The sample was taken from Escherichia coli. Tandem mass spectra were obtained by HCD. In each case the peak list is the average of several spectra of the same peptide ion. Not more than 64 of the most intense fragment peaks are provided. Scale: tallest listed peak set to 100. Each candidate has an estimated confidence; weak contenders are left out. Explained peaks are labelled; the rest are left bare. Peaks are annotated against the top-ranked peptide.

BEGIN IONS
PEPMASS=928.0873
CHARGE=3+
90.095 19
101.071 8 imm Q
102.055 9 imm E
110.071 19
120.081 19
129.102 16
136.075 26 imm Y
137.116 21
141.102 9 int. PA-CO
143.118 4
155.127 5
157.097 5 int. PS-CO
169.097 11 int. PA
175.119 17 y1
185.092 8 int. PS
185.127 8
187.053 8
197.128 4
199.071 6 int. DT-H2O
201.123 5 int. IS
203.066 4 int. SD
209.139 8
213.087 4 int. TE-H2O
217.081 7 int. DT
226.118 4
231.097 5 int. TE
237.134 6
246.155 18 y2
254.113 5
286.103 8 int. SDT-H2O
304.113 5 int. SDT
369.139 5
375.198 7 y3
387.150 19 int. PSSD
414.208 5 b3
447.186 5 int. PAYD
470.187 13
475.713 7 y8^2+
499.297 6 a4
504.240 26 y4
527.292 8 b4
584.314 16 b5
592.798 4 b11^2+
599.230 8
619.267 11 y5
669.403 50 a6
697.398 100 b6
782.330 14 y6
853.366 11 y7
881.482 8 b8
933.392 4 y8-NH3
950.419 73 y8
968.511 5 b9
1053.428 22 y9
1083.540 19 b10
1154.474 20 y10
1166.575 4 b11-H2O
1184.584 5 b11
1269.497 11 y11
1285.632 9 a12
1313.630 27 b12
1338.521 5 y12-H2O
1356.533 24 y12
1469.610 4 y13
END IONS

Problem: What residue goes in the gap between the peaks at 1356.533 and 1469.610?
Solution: A difference of 113.077 is observed; it matches leucine or isoleucine (L/I), residue mass 113.084.

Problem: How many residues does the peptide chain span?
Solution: The peptide is 25 residues long.

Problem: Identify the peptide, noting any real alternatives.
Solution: REQLGLPSSDTEISDTCPAYDEEAR
P(correct): 0.99

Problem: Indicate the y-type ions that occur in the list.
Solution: y1, y2, y3, y4, y5, y6, y7, y8, y9, y10, y11, y12 and y13.

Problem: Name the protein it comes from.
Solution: PEP-dependent dihydroxyacetone kinase, phosphoryl donor subunit DhaM (dhaM, P37349), residues 132 to 156.